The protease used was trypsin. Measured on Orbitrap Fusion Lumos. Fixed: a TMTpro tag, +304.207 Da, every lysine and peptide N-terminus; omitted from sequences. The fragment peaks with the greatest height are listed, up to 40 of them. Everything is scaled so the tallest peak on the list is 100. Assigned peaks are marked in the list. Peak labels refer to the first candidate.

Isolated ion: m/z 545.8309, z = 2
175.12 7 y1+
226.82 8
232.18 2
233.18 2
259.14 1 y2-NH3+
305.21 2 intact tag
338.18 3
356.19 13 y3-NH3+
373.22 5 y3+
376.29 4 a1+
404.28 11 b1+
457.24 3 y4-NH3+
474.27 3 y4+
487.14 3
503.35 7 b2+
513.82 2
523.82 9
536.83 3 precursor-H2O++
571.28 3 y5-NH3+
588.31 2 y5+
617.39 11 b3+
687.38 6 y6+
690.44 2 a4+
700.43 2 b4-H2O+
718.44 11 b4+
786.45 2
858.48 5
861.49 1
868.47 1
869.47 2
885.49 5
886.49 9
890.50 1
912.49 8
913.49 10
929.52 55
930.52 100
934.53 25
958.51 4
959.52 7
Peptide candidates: {"VVNTPTR": "confident"}
Chemical formula: C41[13C]7H84N12[15N]2O14 | Calculated monoisotopic mass: 1089.6467 Da | Share of listed intensity explained: 27% | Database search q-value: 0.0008 | Stretches of unproven order: P5-T6